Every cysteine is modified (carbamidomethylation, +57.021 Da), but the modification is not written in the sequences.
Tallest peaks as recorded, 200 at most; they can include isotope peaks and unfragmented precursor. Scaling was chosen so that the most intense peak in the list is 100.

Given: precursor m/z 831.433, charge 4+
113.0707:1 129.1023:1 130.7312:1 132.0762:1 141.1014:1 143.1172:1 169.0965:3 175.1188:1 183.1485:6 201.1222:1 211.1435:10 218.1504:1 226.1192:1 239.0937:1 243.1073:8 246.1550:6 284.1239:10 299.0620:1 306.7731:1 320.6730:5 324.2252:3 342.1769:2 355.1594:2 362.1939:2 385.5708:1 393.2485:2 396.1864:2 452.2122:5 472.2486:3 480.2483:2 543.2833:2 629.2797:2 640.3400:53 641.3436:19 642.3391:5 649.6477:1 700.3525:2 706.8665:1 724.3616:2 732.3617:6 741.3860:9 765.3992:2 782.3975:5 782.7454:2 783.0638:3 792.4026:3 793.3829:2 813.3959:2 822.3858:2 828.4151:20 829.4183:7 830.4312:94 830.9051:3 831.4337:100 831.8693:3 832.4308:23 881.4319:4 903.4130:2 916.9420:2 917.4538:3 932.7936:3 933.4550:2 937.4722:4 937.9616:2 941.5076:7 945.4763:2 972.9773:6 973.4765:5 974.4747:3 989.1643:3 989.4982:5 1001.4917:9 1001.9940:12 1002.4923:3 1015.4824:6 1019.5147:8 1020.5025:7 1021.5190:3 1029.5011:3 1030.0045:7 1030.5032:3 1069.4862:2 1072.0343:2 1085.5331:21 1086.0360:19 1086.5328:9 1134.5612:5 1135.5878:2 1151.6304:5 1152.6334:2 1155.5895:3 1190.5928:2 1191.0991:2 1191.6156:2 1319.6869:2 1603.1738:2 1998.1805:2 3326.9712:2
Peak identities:
- 175.1188: y1 +R
- 246.1550: y2 +A
- 472.2486: y4 +PE
- 543.2833: y5 +A
- 640.3400: y6 +P
- 320.6730: y6++
- 741.3860: y7 +T
- 828.4151: y8 +S
- 941.5076: y9 +L
- 1151.6304: y11 +PL
- 724.3616: y7-NH3
- 362.1939: y7-H2O++
- 813.3959: b9-H2O
- 226.1192: internal-AGP
- 284.1239: internal-PAD
- 324.2252: internal-PLL
- 355.1594: internal-ADPA
- 452.2122: internal-PADPA
- 641.3436: y6 13C
- 829.4183: y8 13C
- 1152.6334: y11 13C
Suggested sequence: [Carbamyl]-APADPAPAPADPASPQHQLAGPAPLLSTPAPEAR
Posterior probability: 90%
Formula: C146H228N42O47; Calculated monoisotopic mass: 3321.6742 Da; Explained intensity: 25%; Cleavages seen: 9 of 33; Taxon: Homo sapiens; Precursor neutral mass: 3321.703 Da

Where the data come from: The specimen is from Homo sapiens. Protease used: trypsin. MS/MS fragmentation: HCD.